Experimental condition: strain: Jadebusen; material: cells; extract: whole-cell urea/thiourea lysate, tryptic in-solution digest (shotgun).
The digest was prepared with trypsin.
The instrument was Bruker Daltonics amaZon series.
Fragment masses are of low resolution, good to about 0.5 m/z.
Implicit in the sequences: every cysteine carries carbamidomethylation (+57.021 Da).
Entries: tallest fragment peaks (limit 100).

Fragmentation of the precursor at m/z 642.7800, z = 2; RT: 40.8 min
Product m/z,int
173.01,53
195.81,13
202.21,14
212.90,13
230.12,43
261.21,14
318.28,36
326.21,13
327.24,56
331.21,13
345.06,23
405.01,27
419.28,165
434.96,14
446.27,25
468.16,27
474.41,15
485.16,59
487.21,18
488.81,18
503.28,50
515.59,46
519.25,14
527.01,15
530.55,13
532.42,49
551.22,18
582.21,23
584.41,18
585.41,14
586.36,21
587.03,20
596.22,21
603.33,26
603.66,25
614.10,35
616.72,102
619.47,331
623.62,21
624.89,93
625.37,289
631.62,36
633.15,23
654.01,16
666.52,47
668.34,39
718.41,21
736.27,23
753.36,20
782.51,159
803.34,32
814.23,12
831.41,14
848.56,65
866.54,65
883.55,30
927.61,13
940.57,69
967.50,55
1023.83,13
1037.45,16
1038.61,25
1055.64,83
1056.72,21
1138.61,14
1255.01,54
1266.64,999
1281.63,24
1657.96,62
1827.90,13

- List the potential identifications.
  NDDGTYSITGNK [confident, 99%]

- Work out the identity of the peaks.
  * 261.21 = y2
* 318.28 = y3
* 419.28 = y4
* 532.42 = y5
* 619.47 = y6
* 782.51 = y7
* 883.55 = y8
* 940.57 = y9
* 1055.64 = y10
* 230.12 = b2
* 345.06 = b3
* 503.28 = b5
* 666.52 = b6
* 753.36 = b7
* 967.50 = b9
* 1138.61 = b11
* 1038.61 = y10-NH3
* 327.24 = b3-H2O
* 485.16 = b5-H2O
* 736.27 = b7-NH3
* 848.56 = b8-H2O
* 202.21 = a2
* 1056.72 = y10+i